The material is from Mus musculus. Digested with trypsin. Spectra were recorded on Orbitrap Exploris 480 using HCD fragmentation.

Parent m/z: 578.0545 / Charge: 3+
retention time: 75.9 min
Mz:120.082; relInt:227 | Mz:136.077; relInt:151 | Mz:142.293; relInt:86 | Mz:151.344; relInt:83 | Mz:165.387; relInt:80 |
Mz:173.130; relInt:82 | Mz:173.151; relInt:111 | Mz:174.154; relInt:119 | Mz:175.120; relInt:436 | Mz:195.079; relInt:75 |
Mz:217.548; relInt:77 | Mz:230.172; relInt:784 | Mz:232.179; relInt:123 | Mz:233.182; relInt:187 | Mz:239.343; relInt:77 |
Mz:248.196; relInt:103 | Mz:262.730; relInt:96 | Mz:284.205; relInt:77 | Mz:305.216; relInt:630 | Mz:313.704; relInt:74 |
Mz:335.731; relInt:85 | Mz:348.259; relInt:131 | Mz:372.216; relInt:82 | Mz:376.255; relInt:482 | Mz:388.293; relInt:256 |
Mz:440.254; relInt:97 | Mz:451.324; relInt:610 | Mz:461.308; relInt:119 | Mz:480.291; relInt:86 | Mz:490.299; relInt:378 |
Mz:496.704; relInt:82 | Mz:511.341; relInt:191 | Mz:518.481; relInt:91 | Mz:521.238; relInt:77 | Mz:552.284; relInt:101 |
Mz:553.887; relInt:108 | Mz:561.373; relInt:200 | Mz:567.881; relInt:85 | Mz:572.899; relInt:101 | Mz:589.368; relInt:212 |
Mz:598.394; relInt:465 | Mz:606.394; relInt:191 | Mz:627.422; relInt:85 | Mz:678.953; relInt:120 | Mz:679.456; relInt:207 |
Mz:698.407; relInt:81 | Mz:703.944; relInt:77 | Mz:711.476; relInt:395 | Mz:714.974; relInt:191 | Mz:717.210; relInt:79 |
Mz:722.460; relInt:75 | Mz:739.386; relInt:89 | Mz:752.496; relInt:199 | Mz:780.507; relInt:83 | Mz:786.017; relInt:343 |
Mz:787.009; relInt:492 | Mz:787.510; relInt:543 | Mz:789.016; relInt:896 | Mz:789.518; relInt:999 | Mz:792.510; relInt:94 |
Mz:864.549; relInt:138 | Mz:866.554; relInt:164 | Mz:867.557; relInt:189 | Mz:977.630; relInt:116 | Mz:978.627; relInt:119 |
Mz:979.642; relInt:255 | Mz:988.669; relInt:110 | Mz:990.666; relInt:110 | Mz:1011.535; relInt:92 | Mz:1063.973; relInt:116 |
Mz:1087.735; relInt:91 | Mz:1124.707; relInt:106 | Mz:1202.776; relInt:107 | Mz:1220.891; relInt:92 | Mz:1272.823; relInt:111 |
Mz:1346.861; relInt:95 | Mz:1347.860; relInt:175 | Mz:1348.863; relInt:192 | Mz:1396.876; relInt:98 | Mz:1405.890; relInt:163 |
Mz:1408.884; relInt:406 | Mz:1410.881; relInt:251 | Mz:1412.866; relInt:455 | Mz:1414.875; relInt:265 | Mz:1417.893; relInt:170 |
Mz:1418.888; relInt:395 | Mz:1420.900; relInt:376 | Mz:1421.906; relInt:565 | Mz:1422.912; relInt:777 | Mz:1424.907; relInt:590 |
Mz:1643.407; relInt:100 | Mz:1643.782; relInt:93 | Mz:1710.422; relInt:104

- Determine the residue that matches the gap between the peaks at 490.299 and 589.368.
  A gap of 99.069 fits valine (V), residue mass 99.068.

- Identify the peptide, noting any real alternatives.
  {"[+304.2071]-ANVK[+304.2071]IFK[+304.2071]": 0.99}

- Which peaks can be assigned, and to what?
  451.324: y1, 598.394: y2, 711.476: y3, 678.953: y6(2+), 376.255: b1, 490.299: b2, 589.368: b3, 511.341: b4(2+), 567.881: b5(2+), 348.259: a1, 561.373: a3, 120.082: immonium F, 305.216: intact tag